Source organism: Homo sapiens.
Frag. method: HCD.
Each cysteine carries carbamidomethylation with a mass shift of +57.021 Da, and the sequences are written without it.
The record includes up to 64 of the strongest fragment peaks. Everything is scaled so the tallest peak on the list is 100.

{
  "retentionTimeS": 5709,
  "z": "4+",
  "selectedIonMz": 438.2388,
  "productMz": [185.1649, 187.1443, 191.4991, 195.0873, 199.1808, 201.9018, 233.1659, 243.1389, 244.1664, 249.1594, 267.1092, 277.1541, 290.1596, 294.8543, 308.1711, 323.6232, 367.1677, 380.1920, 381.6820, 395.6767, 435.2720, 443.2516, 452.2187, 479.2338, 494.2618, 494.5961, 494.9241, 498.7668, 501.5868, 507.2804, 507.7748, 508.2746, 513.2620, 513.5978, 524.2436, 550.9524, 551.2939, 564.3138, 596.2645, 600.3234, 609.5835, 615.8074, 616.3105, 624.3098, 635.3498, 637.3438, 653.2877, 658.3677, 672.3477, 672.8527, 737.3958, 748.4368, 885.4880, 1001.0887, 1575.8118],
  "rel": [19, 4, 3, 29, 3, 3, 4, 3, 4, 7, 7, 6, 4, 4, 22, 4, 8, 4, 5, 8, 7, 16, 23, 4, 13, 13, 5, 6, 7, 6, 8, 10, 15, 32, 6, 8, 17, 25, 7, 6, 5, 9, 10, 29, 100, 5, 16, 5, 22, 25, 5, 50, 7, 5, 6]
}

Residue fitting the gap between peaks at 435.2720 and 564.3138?
A residue mass of 129.0426, that of glutamate (E), matches the observed gap of 129.0418.

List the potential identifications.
{"VIGHLTDQ[Deamidated]HLAEFLR": "almost certain"}

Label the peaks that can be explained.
{"a2": 185.1649, "internal GH": 195.0873, "internal Q[Deamidated]H": 267.1092, "internal IGH": 308.1711, "internal Q[Deamidated]HL": 380.1920, "y3": 435.2720, "y7++": 443.2516, "y12+++": 494.2618, "y12+++ iso1": 494.5961, "y8-H2O++": 498.7668, "y8++": 507.7748, "y8++ iso1": 508.2746, "y13+++": 513.2620, "y14+++": 550.9524, "y4": 564.3138, "y10++": 615.8074, "y10++ iso1": 616.3105, "y5": 635.3498, "y11++": 672.3477, "y11++ iso1": 672.8527, "y6": 748.4368, "y7": 885.4880, "b14": 1575.8118}

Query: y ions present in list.
y3, y4, y5, y6, y7, y8, y10, y11, y12, y13 and y14.

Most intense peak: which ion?
What appears at m/z 635.3498 is y5, namely the last 5 residues (AEFLR), charge 1+.

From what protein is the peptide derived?
N-terminal Xaa-Pro-Lys N-methyltransferase 1 (NTMT1, Q9BV86), residues 137 to 151.

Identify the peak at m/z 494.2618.
m/z: 494.2618 | Ion: y12+++ | Description: the last 12 residues (HLTDQHLAEFLR), charge 3+